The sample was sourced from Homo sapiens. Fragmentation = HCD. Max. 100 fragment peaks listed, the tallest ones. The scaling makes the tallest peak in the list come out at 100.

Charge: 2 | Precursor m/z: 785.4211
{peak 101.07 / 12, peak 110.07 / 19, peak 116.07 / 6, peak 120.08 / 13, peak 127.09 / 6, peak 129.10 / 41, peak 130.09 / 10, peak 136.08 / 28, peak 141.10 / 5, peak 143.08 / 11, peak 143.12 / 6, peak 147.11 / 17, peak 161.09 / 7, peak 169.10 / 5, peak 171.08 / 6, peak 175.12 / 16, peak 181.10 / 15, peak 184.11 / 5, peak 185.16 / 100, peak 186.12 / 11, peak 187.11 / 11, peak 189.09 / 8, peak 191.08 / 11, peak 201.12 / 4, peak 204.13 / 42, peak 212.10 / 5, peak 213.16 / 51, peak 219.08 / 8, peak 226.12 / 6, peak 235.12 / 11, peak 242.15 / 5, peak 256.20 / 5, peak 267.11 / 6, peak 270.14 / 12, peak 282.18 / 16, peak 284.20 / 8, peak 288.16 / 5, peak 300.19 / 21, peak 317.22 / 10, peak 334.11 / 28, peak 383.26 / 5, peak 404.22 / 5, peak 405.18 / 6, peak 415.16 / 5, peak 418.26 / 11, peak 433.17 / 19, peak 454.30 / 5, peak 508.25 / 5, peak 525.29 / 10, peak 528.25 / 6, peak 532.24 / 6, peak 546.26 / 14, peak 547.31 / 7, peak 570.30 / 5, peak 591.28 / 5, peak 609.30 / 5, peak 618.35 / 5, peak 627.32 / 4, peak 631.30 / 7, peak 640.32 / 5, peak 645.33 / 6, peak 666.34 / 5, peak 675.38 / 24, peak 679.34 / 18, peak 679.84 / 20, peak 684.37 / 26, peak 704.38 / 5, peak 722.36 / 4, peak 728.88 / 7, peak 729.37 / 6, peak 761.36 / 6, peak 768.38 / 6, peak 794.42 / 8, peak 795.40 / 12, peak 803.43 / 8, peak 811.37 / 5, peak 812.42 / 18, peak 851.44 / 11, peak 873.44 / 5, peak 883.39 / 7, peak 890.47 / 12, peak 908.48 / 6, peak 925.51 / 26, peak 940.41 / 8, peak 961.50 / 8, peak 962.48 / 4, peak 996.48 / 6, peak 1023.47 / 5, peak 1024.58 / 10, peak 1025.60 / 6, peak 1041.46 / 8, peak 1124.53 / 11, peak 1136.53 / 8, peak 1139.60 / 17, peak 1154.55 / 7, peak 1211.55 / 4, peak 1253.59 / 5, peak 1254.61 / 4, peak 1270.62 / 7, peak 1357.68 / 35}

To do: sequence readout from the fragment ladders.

Precursor record: m/z 785.4211 | charge 2+ | neutral mass 1568.828 Da.

In the y series, reading runs from the C-terminus and begins at water plus a proton (19.018):
y1 147.11: +128.09 = K
y2 204.13: +57.02 = G
y3 317.22: +113.09 = L/I
y4 418.26: +101.04 = T
y5 547.31: +129.05 = E
y6 684.37: +137.06 = H
y7 812.42: +128.05 = Q
y8 925.51: +113.09 = L/I
y9 1024.58: +99.07 = V
y10 1139.60: +115.02 = D
y12 1357.68: +218.08 = a gap consistent with A + M(+15.99), or M + S
Beyond the last y ion, up to the whole peptide (MH+): 212.15 = a gap consistent with L/I + V

Stepping through the b ions from the N-terminus, beginning from a proton (1.007):
b2 213.16: +212.15 = a gap consistent with L/I + V
b3 300.19: +87.03 = S
b5 546.26: +246.07 = a gap consistent with D + M
b6 645.33: +99.07 = V

Between the cleavages of b 300.19 and y 1139.60, by the precursor mass: 131.05 = M

Combined: [212.15 Da]SMDVLQHETLGK. These steps give only the mass of each gap. Each L may be isoleucine.

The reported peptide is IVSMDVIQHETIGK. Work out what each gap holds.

- IV: calculated 212.152, observed 212.15
The whole peptide comes to 1568.823 Da, against 1568.828 measured.

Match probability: 99%
Interpreted peaks:
mz,ion
101.07,immonium Q
110.07,immonium H
129.10,y1-H2O
130.09,y1-NH3
147.11,y1
185.16,a2
186.12,y2-H2O
187.11,y2-NH3
191.08,internal SM-CO
204.13,y2
213.16,b2
219.08,internal SM
242.15,internal IQ
267.11,internal HE
282.18,b3-H2O
300.19,b3
317.22,y3
334.11,internal SMD
418.26,y4
433.17,internal VSMD
508.25,internal IQHE
528.25,b5-H2O
546.26,b5
547.31,y5
570.30,y10 2+
627.32,b11 2+
645.33,b6
679.34,y12 2+
679.84,y12 2+ isotope
684.37,y6
728.88,y13 2+
794.42,y7-H2O
795.40,y7-NH3
812.42,y7
908.48,y8-NH3
925.51,y8
1024.58,y9
1139.60,y10
1357.68,y12